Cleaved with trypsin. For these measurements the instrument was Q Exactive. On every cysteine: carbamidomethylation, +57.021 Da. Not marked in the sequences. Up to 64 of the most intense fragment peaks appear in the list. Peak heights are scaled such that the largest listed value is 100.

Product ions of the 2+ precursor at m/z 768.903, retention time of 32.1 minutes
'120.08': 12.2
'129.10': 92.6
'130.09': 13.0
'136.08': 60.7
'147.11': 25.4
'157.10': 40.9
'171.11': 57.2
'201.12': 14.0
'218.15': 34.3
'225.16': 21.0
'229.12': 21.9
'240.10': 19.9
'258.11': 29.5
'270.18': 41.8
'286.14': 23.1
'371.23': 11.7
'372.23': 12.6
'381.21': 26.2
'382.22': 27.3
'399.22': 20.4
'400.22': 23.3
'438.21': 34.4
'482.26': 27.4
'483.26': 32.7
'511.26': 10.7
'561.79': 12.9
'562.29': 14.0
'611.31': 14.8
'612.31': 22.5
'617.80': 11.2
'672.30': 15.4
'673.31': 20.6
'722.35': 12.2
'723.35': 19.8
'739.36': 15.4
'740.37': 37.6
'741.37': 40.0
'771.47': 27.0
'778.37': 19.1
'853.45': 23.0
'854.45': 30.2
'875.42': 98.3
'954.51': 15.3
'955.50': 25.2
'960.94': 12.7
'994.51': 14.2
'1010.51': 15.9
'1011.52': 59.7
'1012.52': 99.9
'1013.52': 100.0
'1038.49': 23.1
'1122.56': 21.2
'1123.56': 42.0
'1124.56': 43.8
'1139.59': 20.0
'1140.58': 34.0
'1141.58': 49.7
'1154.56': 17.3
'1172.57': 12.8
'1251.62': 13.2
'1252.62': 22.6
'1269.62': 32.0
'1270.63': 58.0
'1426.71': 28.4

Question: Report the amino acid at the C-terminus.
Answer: Residue: lysine (K).

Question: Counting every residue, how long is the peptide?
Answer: The peptide has 14 residues.

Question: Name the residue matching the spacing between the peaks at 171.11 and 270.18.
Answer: The gap comes to 99.07. The residue that fits is valine (V), residue mass 99.07.

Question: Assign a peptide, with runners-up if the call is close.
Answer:
* IGVEQGTIQETYAK (confident)

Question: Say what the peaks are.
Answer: 129.10 = y1-18, 130.09 = y1-17, 136.08 = imm. Y, 147.11 = y1, 171.11 = b2, 201.12 = y2-17, 218.15 = y2, 270.18 = b3, 371.23 = a4, 381.21 = y3, 399.22 = b4, 482.26 = y4, 611.31 = y5, 739.36 = y6, 1010.51 = y9

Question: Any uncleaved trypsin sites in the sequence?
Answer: None present.

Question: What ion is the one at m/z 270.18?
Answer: The identity of the m/z 270.18 peak is b3: the first 3 residues (IGV), charge 1+.

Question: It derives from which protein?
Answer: ABC transporter substrate-binding protein (C5615_14690, A0A2S8ITP4, Burkholderia cepacia), residues 136 to 149; it is shared, with other genes numbering 11.